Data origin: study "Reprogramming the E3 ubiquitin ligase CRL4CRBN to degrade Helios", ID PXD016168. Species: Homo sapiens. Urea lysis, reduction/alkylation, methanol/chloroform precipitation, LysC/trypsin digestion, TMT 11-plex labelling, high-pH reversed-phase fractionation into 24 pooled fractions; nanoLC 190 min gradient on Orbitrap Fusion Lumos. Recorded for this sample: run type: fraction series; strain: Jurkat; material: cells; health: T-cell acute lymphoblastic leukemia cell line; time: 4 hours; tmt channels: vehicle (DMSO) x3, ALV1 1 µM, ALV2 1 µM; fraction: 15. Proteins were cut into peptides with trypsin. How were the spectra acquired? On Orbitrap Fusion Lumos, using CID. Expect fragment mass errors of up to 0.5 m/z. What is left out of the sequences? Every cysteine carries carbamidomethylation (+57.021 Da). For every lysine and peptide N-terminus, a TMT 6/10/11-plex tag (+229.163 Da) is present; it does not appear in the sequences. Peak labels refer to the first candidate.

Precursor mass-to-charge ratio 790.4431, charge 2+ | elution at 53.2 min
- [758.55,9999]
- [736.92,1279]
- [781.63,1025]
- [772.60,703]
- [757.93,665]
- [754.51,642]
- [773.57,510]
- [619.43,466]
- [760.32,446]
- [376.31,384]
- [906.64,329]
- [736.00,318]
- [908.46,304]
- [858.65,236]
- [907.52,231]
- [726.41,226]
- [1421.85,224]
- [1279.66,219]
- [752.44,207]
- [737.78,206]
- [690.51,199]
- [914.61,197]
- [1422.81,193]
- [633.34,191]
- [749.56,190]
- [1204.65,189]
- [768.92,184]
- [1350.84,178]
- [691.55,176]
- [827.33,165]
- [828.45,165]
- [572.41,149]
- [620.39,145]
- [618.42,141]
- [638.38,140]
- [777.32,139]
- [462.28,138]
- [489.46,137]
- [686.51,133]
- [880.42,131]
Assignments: 376.31: y1; 618.42: y3; 781.63: precursor-H2O^2+
Best candidate: QGSLAM(ox)EELK
Est. probability: 0.90
Theoretical neutral mass: 1578.8693 Da
Precursor mass error: +1.5 ppm
Intensity explained: 7%
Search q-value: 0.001